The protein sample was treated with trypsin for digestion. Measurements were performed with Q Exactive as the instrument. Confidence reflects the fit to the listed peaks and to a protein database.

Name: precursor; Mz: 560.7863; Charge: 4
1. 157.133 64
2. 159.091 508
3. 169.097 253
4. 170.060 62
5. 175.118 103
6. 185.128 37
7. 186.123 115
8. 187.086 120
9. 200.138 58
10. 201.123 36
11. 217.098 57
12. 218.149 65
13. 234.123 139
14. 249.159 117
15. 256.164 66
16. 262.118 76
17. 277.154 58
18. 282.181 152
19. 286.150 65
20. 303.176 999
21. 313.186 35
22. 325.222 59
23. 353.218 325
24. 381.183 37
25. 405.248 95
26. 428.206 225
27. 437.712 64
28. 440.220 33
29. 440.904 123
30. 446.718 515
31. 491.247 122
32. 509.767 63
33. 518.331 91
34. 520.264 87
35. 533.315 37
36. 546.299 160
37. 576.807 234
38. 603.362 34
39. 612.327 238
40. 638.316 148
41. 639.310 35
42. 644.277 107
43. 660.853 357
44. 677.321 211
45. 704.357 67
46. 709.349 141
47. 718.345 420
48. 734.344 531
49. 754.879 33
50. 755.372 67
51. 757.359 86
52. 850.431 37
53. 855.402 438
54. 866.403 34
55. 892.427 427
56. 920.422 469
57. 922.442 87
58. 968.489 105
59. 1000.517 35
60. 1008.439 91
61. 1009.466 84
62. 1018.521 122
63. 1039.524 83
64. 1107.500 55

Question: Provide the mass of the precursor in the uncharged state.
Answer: Neutral mass = 4 × (m/z − 1.00728) = 2239.116 Da.

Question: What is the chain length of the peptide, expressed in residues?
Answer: 19 residues in total.

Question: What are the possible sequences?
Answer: YLREDGWPALAIHGDKDQR (confidence 99%)

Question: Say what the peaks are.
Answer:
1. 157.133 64 internal AL-CO
2. 159.091 508 immonium W
3. 169.097 253 internal PA
4. 170.060 62 unassigned
5. 175.118 103 y1
6. 185.128 37 internal AL
7. 186.123 115 unassigned
8. 187.086 120 unassigned
9. 200.138 58 unassigned
10. 201.123 36 unassigned
11. 217.098 57 unassigned
12. 218.149 65 unassigned
13. 234.123 139 unassigned
14. 249.159 117 a2
15. 256.164 66 internal ALA
16. 262.118 76 unassigned
17. 277.154 58 b2
18. 282.181 152 internal PAL
19. 286.150 65 y2-NH3
20. 303.176 999 y2
21. 313.186 35 unassigned
22. 325.222 59 unassigned
23. 353.218 325 internal PALA
24. 381.183 37 unassigned
25. 405.248 95 unassigned
26. 428.206 225 y7++
27. 437.712 64 unassigned
28. 440.220 33 unassigned
29. 440.904 123 y12+++
30. 446.718 515 unassigned
31. 491.247 122 unassigned
32. 509.767 63 unassigned
33. 518.331 91 unassigned
34. 520.264 87 y9++
35. 533.315 37 unassigned
36. 546.299 160 y4
37. 576.807 234 y10++
38. 603.362 34 internal PALAIH
39. 612.327 238 y11++
40. 638.316 148 unassigned
41. 639.310 35 unassigned
42. 644.277 107 unassigned
43. 660.853 357 y12++
44. 677.321 211 b5
45. 704.357 67 unassigned
46. 709.349 141 unassigned
47. 718.345 420 y6
48. 734.344 531 b6
49. 754.879 33 unassigned
50. 755.372 67 unassigned
51. 757.359 86 unassigned
52. 850.431 37 unassigned
53. 855.402 438 y7
54. 866.403 34 unassigned
55. 892.427 427 a7
56. 920.422 469 b7
57. 922.442 87 unassigned
58. 968.489 105 y8
59. 1000.517 35 unassigned
60. 1008.439 91 unassigned
61. 1009.466 84 unassigned
62. 1018.521 122 unassigned
63. 1039.524 83 y9
64. 1107.500 55 unassigned